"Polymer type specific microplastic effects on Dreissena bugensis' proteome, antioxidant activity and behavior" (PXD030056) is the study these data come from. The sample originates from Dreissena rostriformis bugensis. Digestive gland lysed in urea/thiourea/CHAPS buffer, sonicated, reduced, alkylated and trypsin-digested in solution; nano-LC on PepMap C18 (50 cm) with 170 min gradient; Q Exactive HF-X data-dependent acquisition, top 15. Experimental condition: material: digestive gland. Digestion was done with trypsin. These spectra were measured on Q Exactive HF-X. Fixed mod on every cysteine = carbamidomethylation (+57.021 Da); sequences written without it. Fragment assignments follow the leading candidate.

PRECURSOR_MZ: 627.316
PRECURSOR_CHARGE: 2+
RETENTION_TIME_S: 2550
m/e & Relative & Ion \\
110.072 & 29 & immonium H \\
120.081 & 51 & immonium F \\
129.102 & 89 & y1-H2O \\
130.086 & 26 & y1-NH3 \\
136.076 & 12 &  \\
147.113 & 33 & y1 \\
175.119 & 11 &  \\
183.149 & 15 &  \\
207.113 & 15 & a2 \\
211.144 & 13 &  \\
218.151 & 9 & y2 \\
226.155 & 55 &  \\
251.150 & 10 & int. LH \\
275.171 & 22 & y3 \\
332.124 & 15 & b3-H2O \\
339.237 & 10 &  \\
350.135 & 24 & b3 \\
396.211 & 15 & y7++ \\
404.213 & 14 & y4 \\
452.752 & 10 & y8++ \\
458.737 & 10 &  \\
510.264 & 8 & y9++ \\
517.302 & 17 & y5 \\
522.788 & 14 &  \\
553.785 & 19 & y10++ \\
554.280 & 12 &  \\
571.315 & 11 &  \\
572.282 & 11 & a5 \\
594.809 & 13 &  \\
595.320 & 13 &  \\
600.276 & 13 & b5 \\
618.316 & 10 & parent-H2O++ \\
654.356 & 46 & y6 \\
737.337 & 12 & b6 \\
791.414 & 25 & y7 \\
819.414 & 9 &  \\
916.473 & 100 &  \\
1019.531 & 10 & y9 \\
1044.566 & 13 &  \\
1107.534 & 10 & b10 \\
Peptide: FSDLHHLEGAK
Est. probability: 99%
Modifications: none; Chemical formula: C56H84N16O17; Cleavages seen: 10 of 10; Protein: EF-hand domain-containing protein (DPMN_065614, A0A9D3YXI5); Location: 37-47; Residues the ladder does not order: none